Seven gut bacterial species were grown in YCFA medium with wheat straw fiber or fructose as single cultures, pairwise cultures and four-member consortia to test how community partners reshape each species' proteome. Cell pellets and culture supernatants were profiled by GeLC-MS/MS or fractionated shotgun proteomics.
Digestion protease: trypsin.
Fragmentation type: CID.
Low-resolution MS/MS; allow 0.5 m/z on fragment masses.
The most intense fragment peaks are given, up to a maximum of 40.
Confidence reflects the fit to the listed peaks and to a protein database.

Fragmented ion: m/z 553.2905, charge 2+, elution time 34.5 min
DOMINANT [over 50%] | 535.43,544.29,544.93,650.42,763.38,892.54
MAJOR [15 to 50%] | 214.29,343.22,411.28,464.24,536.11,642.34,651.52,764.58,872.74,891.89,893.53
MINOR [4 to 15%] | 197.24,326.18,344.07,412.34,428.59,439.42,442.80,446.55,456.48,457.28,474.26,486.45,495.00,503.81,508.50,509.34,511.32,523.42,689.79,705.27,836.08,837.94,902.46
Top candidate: VNELDSTLSK [99%]
Error: +0.2 ppm; Matched intensity: 54%; Cleavages seen: 5 of 9; Protein's organism: Butyrivibrio fibrisolvens; Precursor neutral mass: 1104.566 Da; Order taken from the database: S6-K10
Peak assignments:
- 197.24: b2-NH3
- 214.29: b2
- 326.18: b3-NH3
- 343.22: b3
- 439.42: b4-NH3
- 495.00: y9-H2O++
- 503.81: y9++
- 535.43: y5
- 544.29: precursor-H2O++
- 650.42: y6
- 763.38: y7
- 892.54: y8
- 893.53: y8 isotope